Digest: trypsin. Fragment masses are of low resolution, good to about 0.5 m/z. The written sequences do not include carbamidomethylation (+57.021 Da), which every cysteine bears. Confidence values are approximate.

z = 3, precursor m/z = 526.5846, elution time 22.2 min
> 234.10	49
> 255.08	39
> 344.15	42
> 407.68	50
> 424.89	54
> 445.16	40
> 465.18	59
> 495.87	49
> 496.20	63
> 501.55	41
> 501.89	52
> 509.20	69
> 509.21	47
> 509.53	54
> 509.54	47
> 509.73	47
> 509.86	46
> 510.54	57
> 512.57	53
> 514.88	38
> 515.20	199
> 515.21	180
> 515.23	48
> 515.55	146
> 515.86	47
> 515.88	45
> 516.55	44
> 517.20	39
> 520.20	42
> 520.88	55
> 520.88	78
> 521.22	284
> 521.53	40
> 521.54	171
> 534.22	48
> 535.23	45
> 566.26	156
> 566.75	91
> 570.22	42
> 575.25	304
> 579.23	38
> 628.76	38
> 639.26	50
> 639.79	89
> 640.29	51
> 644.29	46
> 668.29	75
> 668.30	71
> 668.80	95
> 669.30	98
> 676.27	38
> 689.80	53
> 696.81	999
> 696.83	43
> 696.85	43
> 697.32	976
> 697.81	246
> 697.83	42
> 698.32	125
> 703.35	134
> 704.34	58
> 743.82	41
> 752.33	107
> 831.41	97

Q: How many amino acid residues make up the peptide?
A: The peptide has 14 residues.

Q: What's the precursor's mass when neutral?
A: Subtract 1.00728 from the m/z and multiply the result by 3: 1576.732 Da.

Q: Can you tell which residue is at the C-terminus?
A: R, arginine.

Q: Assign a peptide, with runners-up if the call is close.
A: GQGGFNWQKGDLDR [0.99]

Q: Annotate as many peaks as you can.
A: y5 at 575.25; y6 at 703.35; y7 at 831.41; y9(2+) at 566.26; y10(2+) at 639.79; y11(2+) at 668.80; y12(2+) at 696.81; y13-17(2+) or y13-18(2+) at 752.33; y6 13C at 704.34

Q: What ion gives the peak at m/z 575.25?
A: The peak at m/z 575.25 is y5: the last 5 residues (GDLDR), charge 1+.

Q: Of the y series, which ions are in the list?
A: y5, y6, y7, y9, y10, y11 and y12.

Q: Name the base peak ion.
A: m/z: 696.81 | Ion: y12(2+) | Description: the last 12 residues (GGFNWQKGDLDR), charge 2+

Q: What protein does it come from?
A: Chloroplast light-harvesting complex I protein Lhca1 (A4QPI5), residues 629 to 642.